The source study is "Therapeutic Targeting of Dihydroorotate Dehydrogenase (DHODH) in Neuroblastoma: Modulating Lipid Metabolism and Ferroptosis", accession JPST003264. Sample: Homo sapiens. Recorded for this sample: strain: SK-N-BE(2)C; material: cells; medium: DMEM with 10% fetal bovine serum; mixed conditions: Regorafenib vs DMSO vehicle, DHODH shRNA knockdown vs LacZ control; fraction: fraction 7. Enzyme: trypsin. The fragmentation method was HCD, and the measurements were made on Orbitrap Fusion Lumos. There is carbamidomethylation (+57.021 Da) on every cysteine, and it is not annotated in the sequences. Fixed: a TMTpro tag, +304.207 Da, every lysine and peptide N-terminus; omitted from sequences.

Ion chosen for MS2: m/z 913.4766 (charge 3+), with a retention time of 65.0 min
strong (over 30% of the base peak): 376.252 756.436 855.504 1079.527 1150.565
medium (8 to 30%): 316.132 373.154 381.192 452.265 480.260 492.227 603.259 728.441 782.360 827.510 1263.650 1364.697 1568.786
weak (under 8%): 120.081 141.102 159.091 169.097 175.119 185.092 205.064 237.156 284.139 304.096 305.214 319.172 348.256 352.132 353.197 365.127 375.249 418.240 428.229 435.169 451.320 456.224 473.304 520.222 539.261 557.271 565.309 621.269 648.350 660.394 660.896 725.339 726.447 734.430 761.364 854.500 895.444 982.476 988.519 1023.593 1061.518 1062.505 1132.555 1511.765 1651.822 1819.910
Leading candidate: APPWVPAM(ox)GFTLAPSLGCFVGSR (firm, 99%)
Elemental formula: C120[13C]7H193N29[15N]2O32S2 | Monoisotopic mass: 2737.4045 Da | Mass error: +1.3 ppm | Bond coverage: 19 of 22 | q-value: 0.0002 | Taxon: Homo sapiens | Observed mass: 2737.408 Da
Peak assignments: imm(F) (120.08); int. PA-CO (141.10); imm(W) (159.09); int. PA (169.10); y1 (175.12); int. PS (185.09); int. M(ox)G (205.06); int. PW (284.14); tag ion (305.21); int. PAM(ox) (316.13); y3 (319.17); a1 (348.26); int. M(ox)GF (352.13); int. GCF (365.13); int. PAM(ox)G (373.15); b1 (376.25); int. PPW (381.19); y4 (418.24); b2 (473.30); int. PPWV (480.26); int. PAM(ox)GF (520.22); y5 (565.31); int. PAM(ox)GFT (621.27); int. PPWVPA (648.35); y6 (725.34); a4 (728.44); b4 (756.44); y7 (782.36); a5 (827.51); b5 (855.50); y8 (895.44); y9 (982.48); b7 (1023.59); y10-H2O (1061.52); y10-NH3 (1062.51); y10 (1079.53); y11-H2O (1132.56); y11 (1150.57); y12 (1263.65); y13 (1364.70); y14 (1511.77); y15 (1568.79); y16-CH4SO (1651.82); y18-CH4SO (1819.91)